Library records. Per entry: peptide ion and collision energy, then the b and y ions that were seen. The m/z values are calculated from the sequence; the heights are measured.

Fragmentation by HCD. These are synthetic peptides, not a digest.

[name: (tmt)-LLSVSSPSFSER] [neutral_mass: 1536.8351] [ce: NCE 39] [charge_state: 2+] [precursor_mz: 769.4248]
peak_mz int Ion
175.119 71 y(1)
304.162 7 y(2)
343.254 100 b(1)
391.194 10 y(3)
456.338 39 b(2)
538.262 4 y(4)
543.370 35 b(3)
642.439 17 b(4)
722.347 12 y(6)
729.471 19 b(5)
809.379 5 y(7)
816.503 13 b(6)
896.411 12 y(8)
995.479 4 y(9)
1000.588 5 b(8)
1082.511 11 y(10)
1195.595 9 y(11)
1363.731 6 b(11)
END

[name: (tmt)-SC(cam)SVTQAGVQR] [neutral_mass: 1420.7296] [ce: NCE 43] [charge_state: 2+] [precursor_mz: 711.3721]
peak_mz int Ion
175.119 100 y(1)
303.178 13 y(2)
317.202 42 b(1)
402.246 5 y(3)
459.267 16 y(4)
473.259 3 y(9)^2
477.233 28 b(2)
530.305 17 y(5)
564.265 55 b(3)
658.363 13 y(6)
663.333 60 b(4)
759.411 22 y(7)
764.381 33 b(5)
858.479 8 y(8)
892.440 28 b(6)
945.511 15 y(9)
963.477 15 b(7)
1020.498 31 b(8)
1105.542 13 y(10)
1119.567 6 b(9)
1247.625 9 b(10)
END

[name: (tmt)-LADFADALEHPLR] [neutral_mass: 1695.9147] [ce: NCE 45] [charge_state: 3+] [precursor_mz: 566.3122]
peak_mz int Ion
175.119 29 y(1)
261.661 4 y(4)^2
288.203 4 y(2)
343.254 16 b(1)
385.256 38 y(3)
414.291 14 b(2)
522.315 23 y(4)
529.318 100 b(3)
651.357 12 y(5)
676.387 32 b(4)
747.424 9 b(5)
764.441 7 y(6)
835.478 5 y(7)
862.451 39 b(6)
933.488 8 b(7)
950.505 3 y(8)
1021.543 1 y(9)
END

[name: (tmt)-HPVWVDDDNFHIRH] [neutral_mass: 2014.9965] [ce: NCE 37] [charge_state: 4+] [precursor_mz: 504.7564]
peak_mz int Ion
156.077 28 y(1)
184.118 5 b(1)^2
213.135 4 y(3)^2
232.645 5 b(2)^2
281.664 4 y(4)^2
282.179 5 b(3)^2
312.178 15 y(2)
355.198 1 y(5)^2
367.229 100 b(1)
375.218 8 b(4)^2
412.220 4 y(6)^2
424.753 2 b(5)^2
425.262 25 y(3)
464.282 7 b(2)
469.733 4 y(7)^2
482.266 2 b(6)^2
527.247 5 y(8)^2
562.321 18 y(4)
563.350 35 b(3)
584.760 11 y(9)^2
597.293 3 b(8)^2
634.294 9 y(10)^2
709.389 7 y(5)
727.334 3 y(11)^2
727.849 3 b(10)^2
749.430 4 b(4)
823.432 6 y(6)
938.459 3 y(7)
1053.486 3 y(8)
1168.513 12 y(9)
1267.581 3 y(10)
END

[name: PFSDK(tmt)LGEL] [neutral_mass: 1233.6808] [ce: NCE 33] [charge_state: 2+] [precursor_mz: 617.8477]
peak_mz int Ion
132.102 6 y(1)
245.128 46 b(2)
332.160 12 b(3)
402.726 50 b(5)^2
431.250 7 y(4)
447.187 15 b(4)
459.268 34 b(6)^2
487.779 10 b(7)^2
552.300 52 b(8)^2
569.321 8 y(8)^2
788.508 24 y(5)
804.445 13 b(5)
903.535 16 y(6)
917.529 5 b(6)
990.567 100 y(7)
1137.635 39 y(8)
END

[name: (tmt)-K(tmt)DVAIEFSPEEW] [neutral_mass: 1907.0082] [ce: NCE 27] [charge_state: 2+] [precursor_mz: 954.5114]
peak_mz int Ion
205.097 5 y(1)
334.140 13 y(2)
463.182 2 y(3)
557.847 36 b(6)^2
560.235 100 y(4)
587.428 5 b(1)
631.381 39 b(7)^2
647.267 21 y(5)
674.897 82 b(8)^2
702.455 13 b(2)
723.424 4 b(9)^2
787.945 43 b(10)^2
794.336 3 y(6)
801.523 6 b(3)
852.466 91 b(11)^2
872.561 8 b(4)
985.645 14 b(5)
1114.687 13 b(6)
1261.756 11 b(7)
1348.788 17 b(8)
END

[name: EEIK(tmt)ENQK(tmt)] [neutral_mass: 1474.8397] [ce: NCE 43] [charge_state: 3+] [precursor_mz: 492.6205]
peak_mz int Ion
259.092 32 b(2)
376.276 100 y(1)
504.334 43 y(2)
552.843 13 y(5)^2
609.385 5 y(6)^2
618.377 22 y(3)
747.420 11 y(4)
858.477 3 b(5)
END